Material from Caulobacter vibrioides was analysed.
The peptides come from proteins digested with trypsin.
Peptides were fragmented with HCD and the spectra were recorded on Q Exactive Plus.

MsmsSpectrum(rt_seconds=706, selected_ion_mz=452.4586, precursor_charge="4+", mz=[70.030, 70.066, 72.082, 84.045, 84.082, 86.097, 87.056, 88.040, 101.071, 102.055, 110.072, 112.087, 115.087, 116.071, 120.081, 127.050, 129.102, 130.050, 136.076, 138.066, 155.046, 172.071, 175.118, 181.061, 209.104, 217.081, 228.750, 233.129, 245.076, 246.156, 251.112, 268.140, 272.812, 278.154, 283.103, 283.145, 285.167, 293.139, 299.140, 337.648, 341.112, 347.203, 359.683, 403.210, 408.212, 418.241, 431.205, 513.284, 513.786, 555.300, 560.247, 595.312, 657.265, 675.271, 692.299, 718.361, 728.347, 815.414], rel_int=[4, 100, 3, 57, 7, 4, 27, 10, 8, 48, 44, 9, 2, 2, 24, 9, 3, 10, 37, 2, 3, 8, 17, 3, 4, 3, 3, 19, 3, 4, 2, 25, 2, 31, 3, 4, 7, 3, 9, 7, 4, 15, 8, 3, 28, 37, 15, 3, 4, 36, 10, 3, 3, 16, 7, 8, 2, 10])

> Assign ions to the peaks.
175.118 y1, 246.156 y2, 347.203 y3, 418.241 y4, 555.300 y5, 278.154 y5^2, 718.361 y6, 359.683 y6^2, 815.414 y7, 408.212 y7^2, 285.167 b2, 692.299 b5, 268.140 b2-NH3, 431.205 b3-NH3, 675.271 b5-NH3, 337.648 b5-H2O^2, 101.071 a1, 172.071 internal-GN, 209.104 internal-HA, 217.081 internal-ED-CO, 245.076 internal-ED, 70.066 imm P, 84.045 imm E-H2O, 87.056 imm N, 88.040 imm D, 102.055 imm E, 110.072 imm H, 112.087 imm R-NH3, 136.076 imm Y

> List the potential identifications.
QRYEDEGNPYHATAR, firm, 99%

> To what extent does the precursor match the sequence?
The computed m/z is 452.4593; the error is therefore -1.6 ppm.

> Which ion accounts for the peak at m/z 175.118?
m/z 175.118 = y1; the last residue (R), charge 1+.

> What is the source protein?
Methylcrotonyl-CoA carboxylase carboxyl transferase subunit (CCNA_02252, A0A0H3CBL1), residues 478 to 492.